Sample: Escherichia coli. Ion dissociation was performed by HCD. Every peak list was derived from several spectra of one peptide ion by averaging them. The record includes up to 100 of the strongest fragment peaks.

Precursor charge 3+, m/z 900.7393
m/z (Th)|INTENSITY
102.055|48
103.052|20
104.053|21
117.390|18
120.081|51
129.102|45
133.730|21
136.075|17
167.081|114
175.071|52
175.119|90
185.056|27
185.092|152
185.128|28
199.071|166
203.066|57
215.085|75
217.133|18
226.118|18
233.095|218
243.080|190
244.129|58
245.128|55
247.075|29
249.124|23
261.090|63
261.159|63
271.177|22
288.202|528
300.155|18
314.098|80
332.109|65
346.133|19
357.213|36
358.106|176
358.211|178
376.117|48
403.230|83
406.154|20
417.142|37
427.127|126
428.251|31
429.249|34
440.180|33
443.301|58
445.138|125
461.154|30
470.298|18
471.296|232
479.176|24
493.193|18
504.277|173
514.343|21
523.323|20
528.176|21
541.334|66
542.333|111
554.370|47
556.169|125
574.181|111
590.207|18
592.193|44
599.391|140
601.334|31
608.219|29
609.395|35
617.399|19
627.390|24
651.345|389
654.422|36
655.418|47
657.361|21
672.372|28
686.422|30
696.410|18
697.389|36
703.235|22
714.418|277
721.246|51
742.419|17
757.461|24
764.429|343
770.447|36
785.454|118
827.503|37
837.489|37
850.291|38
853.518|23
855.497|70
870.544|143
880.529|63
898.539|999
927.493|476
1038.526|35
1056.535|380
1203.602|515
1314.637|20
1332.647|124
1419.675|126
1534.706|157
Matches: {"SSFHAYGREMDSEFEYLFTDLR": "75%", "SSFHAYGREMDSEFEYIFTDLR": "20%"}
Labelled peaks (top candidate): 175.12 is y(1)+ +R; 288.20 is y(2)+ +L; 403.23 is y(3)+ +D; 504.28 is y(4)+ +T; 651.35 is y(5)+ +F; 764.43 is y(6)+ +L; 927.49 is y(7)+ +Y; 1056.54 is y(8)+ +E; 1203.60 is y(9)+ +F; 1332.65 is y(10)+ +E; 1419.68 is y(11)+ +S; 1534.71 is y(12)+ +D; 175.07 is b(2)+ +SS; 271.18 is y(2)-NH3+; 244.13 is y(4)-NH3++; 1038.53 is y(8)-H2O+; 1314.64 is y(10)-H2O+; 314.10 is DSE-H2O internal; 332.11 is DSE internal; 358.11 is EMD-H2O internal; 376.12 is EMD internal; 440.18 is FEY internal; 479.18 is DSEF internal; 493.19 is SEFE internal; 102.06 is E immonium; 104.05 is M immonium; 120.08 is F immonium; 136.08 is Y immonium